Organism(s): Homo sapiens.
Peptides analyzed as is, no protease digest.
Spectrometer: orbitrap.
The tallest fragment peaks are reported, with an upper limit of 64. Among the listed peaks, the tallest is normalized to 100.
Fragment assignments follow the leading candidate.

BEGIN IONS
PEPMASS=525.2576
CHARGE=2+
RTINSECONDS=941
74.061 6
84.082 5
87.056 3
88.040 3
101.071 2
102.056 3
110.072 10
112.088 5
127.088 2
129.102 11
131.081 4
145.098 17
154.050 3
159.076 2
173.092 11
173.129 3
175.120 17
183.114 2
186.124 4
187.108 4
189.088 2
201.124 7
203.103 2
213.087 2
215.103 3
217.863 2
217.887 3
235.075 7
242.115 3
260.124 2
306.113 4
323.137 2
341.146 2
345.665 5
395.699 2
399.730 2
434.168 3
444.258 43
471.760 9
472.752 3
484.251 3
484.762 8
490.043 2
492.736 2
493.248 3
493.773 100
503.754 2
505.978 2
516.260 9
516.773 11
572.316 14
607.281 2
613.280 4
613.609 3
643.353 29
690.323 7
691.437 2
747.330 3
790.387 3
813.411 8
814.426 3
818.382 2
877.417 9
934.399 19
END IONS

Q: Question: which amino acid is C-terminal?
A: That is arginine (R).

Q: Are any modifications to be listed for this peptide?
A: Yes, it is modified: oxidation on M4.

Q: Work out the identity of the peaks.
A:
ion	m/z
y1	175.120
y4	444.258
y5	572.316
y6	643.353
y7	790.387
y7++	395.699
y8	877.417
b2	173.092
b3	260.124
b3-H2O	242.115
a1	74.061
a2	145.098
internal ASM[+15.9949]	306.113
internal SM[+15.9949]AQ	434.168
Imm-Q	101.071
Imm-R-NH3	112.088

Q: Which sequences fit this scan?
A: TASM[+15.9949]AQPATR (confidence 0.99)

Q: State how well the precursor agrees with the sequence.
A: +3.3 ppm, based on a calculated m/z of 525.2558.

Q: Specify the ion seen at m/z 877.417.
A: m/z 877.417 represents y8, namely the last 8 residues (SMAQPATR), charge 1+.

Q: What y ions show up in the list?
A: y1, y4, y5, y6, y7 and y8.